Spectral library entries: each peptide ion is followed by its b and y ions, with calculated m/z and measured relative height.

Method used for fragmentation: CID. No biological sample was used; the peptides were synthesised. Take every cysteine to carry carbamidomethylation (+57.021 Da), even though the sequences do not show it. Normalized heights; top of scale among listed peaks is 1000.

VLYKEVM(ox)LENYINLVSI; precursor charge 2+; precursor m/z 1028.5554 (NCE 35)
Mz 318.202 Int 7 y3
Mz 376.223 Int 10 b3
Mz 431.286 Int 20 y4
Mz 504.318 Int 35 b4
Mz 545.329 Int 43 y5
Mz 561.299 Int 8 b9^2
Mz 618.321 Int 41 b10^2
Mz 633.361 Int 31 b5
Mz 658.413 Int 34 y6
Mz 699.852 Int 36 b11^2
Mz 732.429 Int 117 b6
Mz 756.394 Int 52 b12^2
Mz 813.416 Int 204 b13^2
Mz 821.477 Int 19 y7
Mz 869.958 Int 1000 b14^2
Mz 879.464 Int 165 b7
Mz 919.492 Int 674 b15^2
Mz 922.479 Int 62 y15^2
Mz 935.520 Int 91 y8
Mz 963.008 Int 122 b16^2
Mz 992.549 Int 232 b8
Mz 1064.562 Int 22 y9
Mz 1121.591 Int 178 b9
Mz 1177.646 Int 47 y10
Mz 1235.634 Int 60 b10
Mz 1324.682 Int 37 y11
Mz 1398.697 Int 87 b11
Mz 1423.750 Int 9 y12
Mz 1511.781 Int 118 b12
Mz 1552.793 Int 8 y13
Mz 1625.824 Int 33 b13
Mz 1680.888 Int 5 y14
Mz 1738.908 Int 30 b14
Mz 1837.977 Int 6 b15
Mz 1843.951 Int 3 y15

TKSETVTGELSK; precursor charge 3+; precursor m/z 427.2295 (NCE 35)
Mz 147.113 Int 12 y1
Mz 159.095 Int 7 b3^2
Mz 223.616 Int 3 b4^2
Mz 230.150 Int 37 b2
Mz 234.145 Int 24 y2
Mz 238.639 Int 1 y4^2
Mz 267.150 Int 23 y5^2
Mz 274.140 Int 43 b5^2
Mz 317.674 Int 796 y6^2
Mz 323.674 Int 584 b6^2
Mz 347.229 Int 51 y3
Mz 367.208 Int 150 y7^2
Mz 374.198 Int 365 b7^2
Mz 402.709 Int 19 b8^2
Mz 417.732 Int 180 y8^2
Mz 446.225 Int 38 b4
Mz 467.230 Int 18 b9^2
Mz 476.271 Int 40 y4
Mz 482.253 Int 8 y9^2
Mz 523.772 Int 24 b10^2
Mz 525.769 Int 52 y10^2
Mz 533.293 Int 390 y5
Mz 547.272 Int 240 b5
Mz 567.288 Int 23 b11^2
Mz 589.817 Int 11 y11^2
Mz 634.341 Int 1000 y6
Mz 646.341 Int 340 b6
Mz 733.409 Int 18 y7
Mz 747.388 Int 16 b7
Mz 804.410 Int 1 b8
Mz 834.457 Int 1 y8
Mz 933.452 Int 3 b9

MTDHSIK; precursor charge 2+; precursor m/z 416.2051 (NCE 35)
Mz 147.113 Int 181 y1
Mz 233.095 Int 236 b2
Mz 243.094 Int 31 b4^2
Mz 260.197 Int 48 y2
Mz 286.610 Int 4 b5^2
Mz 300.161 Int 80 y5^2
Mz 343.152 Int 66 b6^2
Mz 347.229 Int 172 y3
Mz 348.122 Int 126 b3
Mz 350.685 Int 238 y6^2
Mz 484.288 Int 526 y4
Mz 485.181 Int 200 b4
Mz 572.213 Int 116 b5
Mz 599.315 Int 896 y5
Mz 685.297 Int 393 b6
Mz 700.362 Int 1000 y6

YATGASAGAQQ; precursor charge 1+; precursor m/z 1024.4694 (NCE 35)
Mz 336.155 Int 3 b3
Mz 346.172 Int 12 y3
Mz 393.177 Int 4 b4
Mz 403.194 Int 29 y4
Mz 464.214 Int 35 b5
Mz 474.231 Int 167 y5
Mz 551.246 Int 63 b6
Mz 561.263 Int 368 y6
Mz 622.283 Int 215 b7
Mz 632.300 Int 60 y7
Mz 679.305 Int 129 b8
Mz 689.321 Int 188 y8
Mz 750.342 Int 435 b9
Mz 790.369 Int 532 y9
Mz 861.406 Int 170 y10
Mz 878.400 Int 1000 b10

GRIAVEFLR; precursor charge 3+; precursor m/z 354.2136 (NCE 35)
Mz 144.605 Int 2 y2^2
Mz 175.119 Int 226 y1
Mz 199.629 Int 19 b4^2
Mz 214.130 Int 6 b2
Mz 218.139 Int 277 y3^2
Mz 249.163 Int 616 b5^2
Mz 282.661 Int 257 y4^2
Mz 288.203 Int 180 y2
Mz 313.685 Int 891 b6^2
Mz 327.214 Int 24 b3
Mz 332.195 Int 111 y5^2
Mz 387.219 Int 193 b7^2
Mz 398.251 Int 209 b4
Mz 424.255 Int 5 y7^2
Mz 435.271 Int 1000 y3
Mz 443.761 Int 29 b8^2
Mz 497.319 Int 381 b5
Mz 502.306 Int 1 y8^2
Mz 564.314 Int 503 y4
Mz 626.362 Int 121 b6
Mz 663.382 Int 20 y5
Mz 734.420 Int 4 y6
Mz 773.430 Int 3 b7
Mz 847.504 Int 1 y7
Mz 886.515 Int 1 b8

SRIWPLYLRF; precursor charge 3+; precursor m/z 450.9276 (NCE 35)
Mz 166.086 Int 104 y1
Mz 179.116 Int 1 b3^2
Mz 218.139 Int 6 y3^2
Mz 244.140 Int 7 b2
Mz 272.156 Int 47 b4^2
Mz 299.671 Int 221 y4^2
Mz 320.682 Int 459 b5^2
Mz 322.187 Int 76 y2
Mz 356.213 Int 4 y5^2
Mz 357.224 Int 19 b3
Mz 377.224 Int 965 b6^2
Mz 404.739 Int 222 y6^2
Mz 435.271 Int 346 y3
Mz 458.756 Int 97 b7^2
Mz 497.779 Int 19 y7^2
Mz 515.298 Int 60 b8^2
Mz 543.304 Int 123 b4
Mz 554.321 Int 10 y8^2
Mz 598.335 Int 1000 y4
Mz 632.372 Int 7 y9^2
Mz 640.357 Int 6 b5
Mz 711.419 Int 75 y5
Mz 753.441 Int 96 b6
Mz 808.472 Int 25 y6

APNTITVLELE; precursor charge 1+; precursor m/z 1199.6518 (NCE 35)
Mz 384.188 Int 15 b4
Mz 390.187 Int 5 y3
Mz 497.272 Int 88 b5
Mz 503.271 Int 5 y4
Mz 598.320 Int 50 b6
Mz 602.340 Int 11 y5
Mz 697.388 Int 247 b7
Mz 703.387 Int 138 y6
Mz 810.472 Int 257 b8
Mz 816.471 Int 13 y7
Mz 917.519 Int 9 y8
Mz 939.515 Int 1000 b9
Mz 1052.599 Int 991 b10
Mz 1128.615 Int 9 y10

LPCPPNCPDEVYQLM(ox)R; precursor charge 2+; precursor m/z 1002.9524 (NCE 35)
Mz 322.154 Int 6 y2
Mz 371.175 Int 73 b3
Mz 435.238 Int 26 y3
Mz 468.228 Int 17 b4
Mz 563.297 Int 41 y4
Mz 565.280 Int 9 b5
Mz 583.779 Int 19 y9^2
Mz 679.323 Int 50 b6
Mz 726.360 Int 74 y5
Mz 769.342 Int 44 y12^2
Mz 817.869 Int 1000 y13^2
Mz 825.429 Int 71 y6
Mz 839.354 Int 40 b7
Mz 897.884 Int 433 y14^2
Mz 936.407 Int 43 b8
Mz 946.410 Int 110 y15^2
Mz 954.471 Int 158 y7
Mz 1051.434 Int 173 b9
Mz 1069.498 Int 5 y8
Mz 1166.551 Int 266 y9
Mz 1180.476 Int 33 b10
Mz 1279.545 Int 32 b11
Mz 1326.582 Int 125 y10
Mz 1440.625 Int 14 y11
Mz 1442.608 Int 50 b12
Mz 1537.677 Int 56 y12
Mz 1570.667 Int 108 b13
Mz 1634.730 Int 331 y13
Mz 1683.750 Int 31 b14
Mz 1794.761 Int 72 y14

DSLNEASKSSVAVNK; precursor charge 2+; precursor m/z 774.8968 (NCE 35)
Mz 261.156 Int 251 y2
Mz 316.150 Int 29 b3
Mz 360.224 Int 118 y3
Mz 423.204 Int 12 b8^2
Mz 430.193 Int 59 b4
Mz 431.261 Int 261 y4
Mz 460.264 Int 12 y9^2
Mz 510.236 Int 23 b10^2
Mz 530.330 Int 92 y5
Mz 559.236 Int 250 b5
Mz 560.304 Int 349 y11^2
Mz 595.288 Int 122 b12^2
Mz 617.325 Int 488 y12^2
Mz 617.362 Int 488 y6
Mz 630.273 Int 99 b6
Mz 704.394 Int 498 y7
Mz 717.305 Int 1000 b7
Mz 717.383 Int 1000 y14^2
Mz 832.489 Int 303 y8
Mz 845.400 Int 75 b8
Mz 919.521 Int 506 y9
Mz 932.432 Int 116 b9
Mz 990.558 Int 587 y10
Mz 1019.464 Int 88 b10
Mz 1118.532 Int 195 b11
Mz 1119.600 Int 274 y11
Mz 1189.570 Int 183 b12
Mz 1233.643 Int 133 y12
Mz 1288.638 Int 304 b13
Mz 1346.727 Int 17 y13
Mz 1402.681 Int 133 b14

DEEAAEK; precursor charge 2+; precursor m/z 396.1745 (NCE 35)
Mz 147.113 Int 223 y1
Mz 245.077 Int 386 b2
Mz 274.140 Int 97 y5^2
Mz 276.155 Int 119 y2
Mz 338.661 Int 124 y6^2
Mz 347.193 Int 259 y3
Mz 374.119 Int 512 b3
Mz 418.230 Int 416 y4
Mz 445.157 Int 129 b4
Mz 516.194 Int 154 b5
Mz 547.272 Int 1000 y5
Mz 645.236 Int 198 b6
Mz 676.315 Int 69 y6

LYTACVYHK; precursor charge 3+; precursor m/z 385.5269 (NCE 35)
Mz 273.655 Int 1 y4^2
Mz 353.671 Int 49 y5^2
Mz 378.202 Int 3 b3
Mz 389.189 Int 43 y6^2
Mz 439.713 Int 1000 y7^2
Mz 447.235 Int 107 y3
Mz 449.239 Int 17 b4
Mz 504.734 Int 58 b8^2
Mz 546.303 Int 70 y4
Mz 609.270 Int 17 b5
Mz 706.334 Int 117 y5
Mz 708.339 Int 15 b6
Mz 777.371 Int 35 y6
Mz 871.402 Int 2 b7
Mz 878.419 Int 5 y7

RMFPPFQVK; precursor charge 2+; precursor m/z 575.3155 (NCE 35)
Mz 246.181 Int 222 y2
Mz 261.158 Int 8 y4^2
Mz 266.639 Int 256 b4^2
Mz 288.149 Int 69 b2
Mz 309.684 Int 2 y5^2
Mz 315.165 Int 288 b5^2
Mz 358.211 Int 24 y6^2
Mz 374.240 Int 137 y3
Mz 388.699 Int 125 b6^2
Mz 435.217 Int 785 b3
Mz 452.729 Int 196 b7^2
Mz 497.265 Int 27 y8^2
Mz 502.263 Int 277 b8^2
Mz 521.308 Int 71 y4
Mz 532.270 Int 264 b4
Mz 618.361 Int 113 y5
Mz 629.323 Int 50 b5
Mz 715.414 Int 414 y6
Mz 776.391 Int 552 b6
Mz 862.482 Int 92 y7
Mz 904.450 Int 1000 b7
Mz 993.523 Int 98 y8
Mz 1003.518 Int 702 b8

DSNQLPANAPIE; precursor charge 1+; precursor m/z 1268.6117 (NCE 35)
Mz 358.197 Int 9 y3
Mz 429.234 Int 10 y4
Mz 445.168 Int 7 b4
Mz 543.277 Int 7 y5
Mz 558.252 Int 55 b5
Mz 614.314 Int 1 y6
Mz 655.305 Int 11 b6
Mz 711.367 Int 1000 y7
Mz 726.342 Int 33 b7
Mz 824.451 Int 101 y8
Mz 840.385 Int 93 b8
Mz 911.422 Int 819 b9
Mz 952.510 Int 36 y9
Mz 1008.474 Int 12 b10
Mz 1066.553 Int 39 y10
Mz 1121.559 Int 203 b11
Mz 1153.585 Int 37 y11

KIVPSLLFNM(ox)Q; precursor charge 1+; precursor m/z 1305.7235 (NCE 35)
Mz 408.155 Int 81 y3
Mz 438.307 Int 16 b4
Mz 525.340 Int 56 b5
Mz 555.223 Int 131 y4
Mz 638.424 Int 223 b6
Mz 668.307 Int 133 y5
Mz 751.508 Int 344 b7
Mz 781.391 Int 100 y6
Mz 868.423 Int 77 y7
Mz 898.576 Int 328 b8
Mz 965.476 Int 1000 y8
Mz 1012.619 Int 258 b9
Mz 1064.544 Int 229 y9
Mz 1159.654 Int 190 b10
Mz 1177.629 Int 75 y10